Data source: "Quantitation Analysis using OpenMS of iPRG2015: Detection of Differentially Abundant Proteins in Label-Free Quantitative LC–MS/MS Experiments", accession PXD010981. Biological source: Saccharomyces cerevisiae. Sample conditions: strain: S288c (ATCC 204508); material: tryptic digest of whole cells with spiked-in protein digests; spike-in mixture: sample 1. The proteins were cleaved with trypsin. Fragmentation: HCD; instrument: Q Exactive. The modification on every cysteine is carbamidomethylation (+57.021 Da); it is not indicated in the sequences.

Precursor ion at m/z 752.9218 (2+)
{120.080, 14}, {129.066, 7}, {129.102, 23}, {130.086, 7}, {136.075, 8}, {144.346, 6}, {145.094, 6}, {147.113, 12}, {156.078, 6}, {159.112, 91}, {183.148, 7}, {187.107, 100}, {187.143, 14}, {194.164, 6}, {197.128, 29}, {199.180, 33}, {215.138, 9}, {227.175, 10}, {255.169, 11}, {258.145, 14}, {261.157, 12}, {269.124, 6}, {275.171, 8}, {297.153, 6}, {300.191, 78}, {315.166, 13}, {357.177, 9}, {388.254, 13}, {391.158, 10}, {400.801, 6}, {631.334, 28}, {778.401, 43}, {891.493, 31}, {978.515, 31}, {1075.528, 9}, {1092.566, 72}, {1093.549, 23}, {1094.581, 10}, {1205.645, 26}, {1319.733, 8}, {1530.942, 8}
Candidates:
1. SVILNSLFNEIQK [0.99]
Modified residues: none | Formula: C68H113N17O21 | Monoisotopic mass: 1503.8297 Da | Cleavages seen: 10 of 12 | Organism: Saccharomyces cerevisiae | Precursor neutral mass: 1503.829 Da | Order taken from the database: S1-V2, N9-E10
Annotated peaks:
187.107 → b2+
159.112 → a2+
300.191 → b3+
1092.566 → y9+
778.401 → y6+
199.180 → int IL-CO
891.493 → y7+
978.515 → y8+
631.334 → y5+
1205.645 → y10+
129.102 → y1-H2O+
258.145 → y2-NH3+
120.080 → imm F
315.166 → int LNS
388.254 → y3+
147.113 → y1+
391.158 → int FNE
227.175 → int IL
357.177 → int NEI
275.171 → y2+
130.086 → y1-NH3+
297.153 → int LNS-H2O